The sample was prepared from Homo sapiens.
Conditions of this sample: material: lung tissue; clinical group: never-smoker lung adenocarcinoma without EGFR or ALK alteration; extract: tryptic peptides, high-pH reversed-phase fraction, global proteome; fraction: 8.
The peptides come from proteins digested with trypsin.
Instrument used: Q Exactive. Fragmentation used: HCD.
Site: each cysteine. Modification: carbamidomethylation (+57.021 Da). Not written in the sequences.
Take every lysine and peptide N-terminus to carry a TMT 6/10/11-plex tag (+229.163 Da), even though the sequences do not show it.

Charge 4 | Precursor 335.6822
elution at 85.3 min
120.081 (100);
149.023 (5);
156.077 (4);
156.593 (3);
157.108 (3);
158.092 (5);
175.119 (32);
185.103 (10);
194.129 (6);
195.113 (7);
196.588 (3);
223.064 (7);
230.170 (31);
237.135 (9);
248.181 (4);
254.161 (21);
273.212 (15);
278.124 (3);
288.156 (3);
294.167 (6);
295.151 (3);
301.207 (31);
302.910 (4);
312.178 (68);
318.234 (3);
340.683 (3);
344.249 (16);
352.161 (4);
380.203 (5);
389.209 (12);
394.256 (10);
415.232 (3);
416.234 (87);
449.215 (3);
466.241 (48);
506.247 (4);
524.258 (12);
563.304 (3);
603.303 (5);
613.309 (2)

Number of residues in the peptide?
It contains 9 residues.

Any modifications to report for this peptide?
Modifications to report: none.

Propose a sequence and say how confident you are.
ADFPRPDHR
Confidence: confident, 99%

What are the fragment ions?
120.081	immonium F
416.234	b2
312.178	y2
466.241	int(PRPD)
175.119	y1
301.207	b1
230.170	cleaved tag
254.161	int(PR)
273.212	a1
389.209	y6 2+
524.258	y4
294.167	y2-H2O
380.203	y6-H2O 2+
158.092	y1-NH3
603.303	int(PRPDH)
506.247	y4-H2O
340.683	y5 2+
156.593	y2 2+
563.304	b3
157.108	y1-H2O
295.151	y2-NH3

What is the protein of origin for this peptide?
Scaffold attachment factor B2 (SAFB2, Q14151), residues 756 to 764.

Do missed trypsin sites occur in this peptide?
Missed sites: 0.

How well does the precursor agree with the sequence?
Taking 335.6822 as the calculated m/z, the error equals +0.1 ppm.

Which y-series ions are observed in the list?
y1, y2, y4, y5 and y6.